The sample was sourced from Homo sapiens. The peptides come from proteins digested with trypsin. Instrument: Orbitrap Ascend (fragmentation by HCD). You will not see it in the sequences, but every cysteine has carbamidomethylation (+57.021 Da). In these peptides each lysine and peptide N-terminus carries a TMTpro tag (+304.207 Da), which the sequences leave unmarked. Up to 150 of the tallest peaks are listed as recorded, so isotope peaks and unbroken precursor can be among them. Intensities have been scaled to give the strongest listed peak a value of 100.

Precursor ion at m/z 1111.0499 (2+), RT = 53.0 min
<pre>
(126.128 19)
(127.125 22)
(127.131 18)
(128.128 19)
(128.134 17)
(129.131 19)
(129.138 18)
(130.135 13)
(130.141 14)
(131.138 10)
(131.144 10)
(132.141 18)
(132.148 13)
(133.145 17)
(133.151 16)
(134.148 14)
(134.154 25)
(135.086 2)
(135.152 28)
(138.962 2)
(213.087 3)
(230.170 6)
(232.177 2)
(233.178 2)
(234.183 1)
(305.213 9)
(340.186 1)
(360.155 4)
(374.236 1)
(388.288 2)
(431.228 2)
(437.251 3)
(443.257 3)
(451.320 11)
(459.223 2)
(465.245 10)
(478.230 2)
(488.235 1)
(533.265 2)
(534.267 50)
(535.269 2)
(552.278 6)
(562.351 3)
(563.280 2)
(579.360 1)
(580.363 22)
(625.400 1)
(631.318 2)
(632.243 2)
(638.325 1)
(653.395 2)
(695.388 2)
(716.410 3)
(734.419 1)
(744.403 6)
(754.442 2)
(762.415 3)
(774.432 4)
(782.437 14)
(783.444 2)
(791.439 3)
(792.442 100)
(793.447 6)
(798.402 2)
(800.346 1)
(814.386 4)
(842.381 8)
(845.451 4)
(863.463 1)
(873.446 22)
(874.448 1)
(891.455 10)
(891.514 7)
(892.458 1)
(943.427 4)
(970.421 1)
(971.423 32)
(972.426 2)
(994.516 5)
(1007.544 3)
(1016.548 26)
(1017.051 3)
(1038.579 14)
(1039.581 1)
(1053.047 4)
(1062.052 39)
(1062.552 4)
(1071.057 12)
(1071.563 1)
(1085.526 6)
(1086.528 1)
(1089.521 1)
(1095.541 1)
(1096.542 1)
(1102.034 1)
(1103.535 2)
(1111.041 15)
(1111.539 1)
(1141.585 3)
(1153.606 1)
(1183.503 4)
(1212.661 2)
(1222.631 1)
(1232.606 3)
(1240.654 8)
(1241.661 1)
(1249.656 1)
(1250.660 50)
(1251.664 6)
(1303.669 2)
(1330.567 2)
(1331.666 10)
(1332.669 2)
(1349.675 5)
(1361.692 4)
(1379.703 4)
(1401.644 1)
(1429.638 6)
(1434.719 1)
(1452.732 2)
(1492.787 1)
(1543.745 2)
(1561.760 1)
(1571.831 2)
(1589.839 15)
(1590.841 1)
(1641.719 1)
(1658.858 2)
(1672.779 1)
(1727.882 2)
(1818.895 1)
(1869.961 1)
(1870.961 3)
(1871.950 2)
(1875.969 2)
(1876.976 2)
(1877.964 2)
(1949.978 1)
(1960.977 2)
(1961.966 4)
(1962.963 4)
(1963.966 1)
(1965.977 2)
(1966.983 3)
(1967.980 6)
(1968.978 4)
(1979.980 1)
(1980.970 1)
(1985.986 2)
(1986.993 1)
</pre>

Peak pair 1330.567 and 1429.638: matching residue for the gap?
Gap: 99.071 | Match: valine (V) | Residue mass: 99.068

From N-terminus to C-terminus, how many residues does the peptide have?
The peptide has 13 residues.

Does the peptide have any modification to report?
Yep: phosphorylation on S2.

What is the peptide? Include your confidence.
CS[Phospho]PLEPDFVPDEK
Confidence: fairly high, 90%

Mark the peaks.
y1 451.320
y2 580.363
y3 695.388
y4 792.442
y5 891.514
y6 1038.579
y7 1153.606
y8 1250.660
y9 1379.703
y10 1492.787
y11 1589.839
b1 465.245
b2 632.243
b4 842.381
b5 971.423
b7 1183.503
b8 1330.567
b9 1429.638
b11 1641.719
y2-H2O 562.351
y4-H2O 774.432
y9-H2O 1361.692
y11-H2O 1571.831
y12-H3PO4 1658.858
b2-H3PO4 534.267
b3-H3PO4 631.318
b4-H3PO4 744.403
b5-H3PO4 873.446
b7-H3PO4 1085.526
b8-H3PO4 1232.606
b9-H3PO4 1331.666
b11-H3PO4 1543.745
b12-H3PO4 1672.779
a1 437.251
a4 814.386
a5 943.427
a9 1401.644
precursor-H3PO4^2 1062.052
precursor-H2O^2 1102.034
precursor^2 1111.041
internal PD 213.087
internal PLE 340.186
internal PDF 360.155
internal PDFV 459.223
whole tag 305.213
reporter ion 126.128
reporter ion 127.125
reporter ion 127.131
reporter ion 128.128
reporter ion 128.134
reporter ion 129.131
reporter ion 129.138
reporter ion 130.135
reporter ion 130.141
reporter ion 131.138
reporter ion 131.144
reporter ion 132.141
reporter ion 132.148
reporter ion 133.145
reporter ion 133.151
reporter ion 134.148
reporter ion 134.154
reporter ion 135.152
b2-H3PO4 isotope 535.269
y4 isotope 793.447
b5-H3PO4 isotope 874.448
b5 isotope 972.426
y6 isotope 1039.581
precursor-H3PO4^2 isotope 1062.552
b7-H3PO4 isotope 1086.528
precursor^2 isotope 1111.539
y8 isotope 1251.664
b9-H3PO4 isotope 1332.669
y11 isotope 1590.841

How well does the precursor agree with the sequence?
We calculate m/z 1111.0408, so the error is +8.2 ppm.

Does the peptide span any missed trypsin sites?
The peptide contains none.

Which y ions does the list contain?
y1, y2, y3, y4, y5, y6, y7, y8, y9, y10 and y11.